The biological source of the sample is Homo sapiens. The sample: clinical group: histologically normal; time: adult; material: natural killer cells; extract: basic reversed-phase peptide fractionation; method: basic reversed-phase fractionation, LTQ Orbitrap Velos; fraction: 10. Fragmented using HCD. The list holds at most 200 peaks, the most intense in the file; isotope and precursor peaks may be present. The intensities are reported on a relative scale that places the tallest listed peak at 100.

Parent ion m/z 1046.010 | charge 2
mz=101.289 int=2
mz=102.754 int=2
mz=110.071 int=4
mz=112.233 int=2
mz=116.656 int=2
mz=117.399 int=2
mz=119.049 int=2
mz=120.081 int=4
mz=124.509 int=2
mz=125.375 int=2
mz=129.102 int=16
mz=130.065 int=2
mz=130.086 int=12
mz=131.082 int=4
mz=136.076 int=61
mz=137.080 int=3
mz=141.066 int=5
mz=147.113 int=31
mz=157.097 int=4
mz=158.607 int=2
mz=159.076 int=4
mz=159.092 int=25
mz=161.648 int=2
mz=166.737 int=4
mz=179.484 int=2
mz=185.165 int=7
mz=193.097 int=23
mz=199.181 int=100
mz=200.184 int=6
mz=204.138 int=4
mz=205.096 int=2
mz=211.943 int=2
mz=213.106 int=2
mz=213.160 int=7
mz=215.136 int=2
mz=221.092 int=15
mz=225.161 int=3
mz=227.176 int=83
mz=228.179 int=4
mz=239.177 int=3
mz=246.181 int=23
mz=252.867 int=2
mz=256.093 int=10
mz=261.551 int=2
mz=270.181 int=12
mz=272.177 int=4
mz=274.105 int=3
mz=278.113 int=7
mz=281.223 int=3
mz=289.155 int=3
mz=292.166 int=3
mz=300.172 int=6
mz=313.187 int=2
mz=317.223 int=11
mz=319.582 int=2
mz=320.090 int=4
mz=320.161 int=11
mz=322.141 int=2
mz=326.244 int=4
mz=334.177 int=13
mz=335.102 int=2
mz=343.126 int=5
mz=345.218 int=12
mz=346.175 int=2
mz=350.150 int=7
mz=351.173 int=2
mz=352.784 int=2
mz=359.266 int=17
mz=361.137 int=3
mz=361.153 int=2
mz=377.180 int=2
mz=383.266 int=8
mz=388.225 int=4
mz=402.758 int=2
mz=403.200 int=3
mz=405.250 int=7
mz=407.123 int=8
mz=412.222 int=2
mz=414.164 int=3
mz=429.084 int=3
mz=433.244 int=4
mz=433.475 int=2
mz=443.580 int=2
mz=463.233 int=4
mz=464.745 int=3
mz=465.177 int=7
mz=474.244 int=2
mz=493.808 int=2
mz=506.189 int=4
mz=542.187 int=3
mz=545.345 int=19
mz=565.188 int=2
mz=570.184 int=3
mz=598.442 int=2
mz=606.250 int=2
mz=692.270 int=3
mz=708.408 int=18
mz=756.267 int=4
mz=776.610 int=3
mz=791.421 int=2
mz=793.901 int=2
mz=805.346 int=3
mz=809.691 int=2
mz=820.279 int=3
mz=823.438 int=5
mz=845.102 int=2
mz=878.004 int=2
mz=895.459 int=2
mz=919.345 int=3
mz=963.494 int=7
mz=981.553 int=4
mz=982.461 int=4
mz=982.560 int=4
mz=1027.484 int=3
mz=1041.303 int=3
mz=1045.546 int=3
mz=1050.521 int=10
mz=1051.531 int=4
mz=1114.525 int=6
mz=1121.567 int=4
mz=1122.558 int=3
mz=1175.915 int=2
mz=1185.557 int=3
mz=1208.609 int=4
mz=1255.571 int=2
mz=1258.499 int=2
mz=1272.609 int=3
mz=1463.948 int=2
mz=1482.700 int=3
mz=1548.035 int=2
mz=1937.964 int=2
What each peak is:
147.113 y1
246.181 y2
359.266 y3
545.345 y4
708.408 y5
823.438 y6
1027.484 y8
1114.525 y9
1185.557 y10
227.176 b2
326.244 b3
383.266 b4
129.102 y1-H2O
130.086 y1-NH3
963.494 y8-CH4SO
1050.521 y9-CH4SO
1121.567 y10-CH4SO
1255.571 y11-NH3
199.181 a2
131.082 internal GT-CO
141.066 internal GT-H2O
157.097 internal VG
159.076 internal GT
185.165 internal LV-CO
193.097 internal GY-CO
213.160 internal LV
221.092 internal GY
256.093 internal GTD-H2O
270.181 internal LVG
272.177 internal WI-CO
274.105 internal GTD
278.113 internal GYG
300.172 internal WI
320.090 internal GM(ox)D
320.161 internal VGY
322.141 internal YGT
350.150 internal YW
361.137 internal GTDS
377.180 internal VGYG
407.123 internal SGM(ox)D
433.244 internal LVGY
463.233 internal YWI
465.177 internal DYW
136.076 immonium Y
159.092 immonium W
137.080 immonium Y isotope
200.184 a2 isotope
228.179 b2 isotope
1051.531 y9-CH4SO isotope
Best hit: LLVGYGTDSASGM(ox)DYWIVK
Probability: 99%
Other possibilities: none
Monoisotopic mass: 2090.0030 Da; Neutral mass: 2090.005 Da